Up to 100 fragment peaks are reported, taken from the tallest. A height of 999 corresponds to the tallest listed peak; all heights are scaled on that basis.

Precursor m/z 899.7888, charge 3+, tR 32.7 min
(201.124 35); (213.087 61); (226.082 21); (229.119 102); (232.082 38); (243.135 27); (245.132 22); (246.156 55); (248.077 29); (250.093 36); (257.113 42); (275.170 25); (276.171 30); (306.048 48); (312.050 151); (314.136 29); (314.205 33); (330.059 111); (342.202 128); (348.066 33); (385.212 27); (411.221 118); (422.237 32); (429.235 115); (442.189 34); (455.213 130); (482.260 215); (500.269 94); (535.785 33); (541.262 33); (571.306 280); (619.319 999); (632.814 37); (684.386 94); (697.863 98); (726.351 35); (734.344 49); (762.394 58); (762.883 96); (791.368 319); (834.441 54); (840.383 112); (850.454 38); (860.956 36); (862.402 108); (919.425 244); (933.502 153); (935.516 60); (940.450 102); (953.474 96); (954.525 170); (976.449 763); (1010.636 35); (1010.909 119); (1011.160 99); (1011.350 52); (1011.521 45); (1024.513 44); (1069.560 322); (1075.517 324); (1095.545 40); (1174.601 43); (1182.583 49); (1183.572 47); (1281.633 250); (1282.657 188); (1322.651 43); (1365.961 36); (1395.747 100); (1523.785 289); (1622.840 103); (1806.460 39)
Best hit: (fo)-SLISAALNRDPDIEVVGGAGDPFEAR 90%
Mods: formylation on the N-terminus | Intensity explained: 72% | Source protein: Protein-glutamate methylesterase/protein-glutamine glutaminase 1 (cheB1, O87717) | Location: 17-42 | Taxon: Caulobacter vibrioides | Order taken from the database: S1-L2, N8-R9, P11-D12, P22-E24, A25-R26
Fragment annotation: 201.124 [a2] | 213.087 [int(DP)] | 229.119 [b2] | 243.135 [int(IE)] | 246.156 [y2] | 314.205 [a3] | 342.202 [b3] | 411.221 [b4-H2O] | 429.235 [b4] | 455.213 [int(PDIE)] | 482.260 [b5-H2O] | 500.269 [b5] | 571.306 [b6] | 619.319 [y5] | 632.814 [b12-NH3++] | 684.386 [b7] | 697.863 [b13++] | 734.344 [y6] | 762.394 [b14++] | 791.368 [y7] | 862.402 [y8] | 919.425 [y9] | 954.525 [b9] | 976.449 [y10] | 1069.560 [b10] | 1075.517 [y11] | 1174.601 [y12] | 1281.633 [b12] | 1282.657 [y25-H2O++] | 1523.785 [b14] | 1622.840 [b15]

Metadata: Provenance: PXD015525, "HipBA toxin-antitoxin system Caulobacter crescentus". Species of origin: Caulobacter vibrioides NA1000. Experimental condition: strain: NA1000; material: cells; genotype: wild type; time: exponential phase; medium: PYE; extract: SCX fraction, IMAC phosphopeptide enrichment. Proteolysis: trypsin. Instrument used: Q Exactive. Fragmentation used: HCD.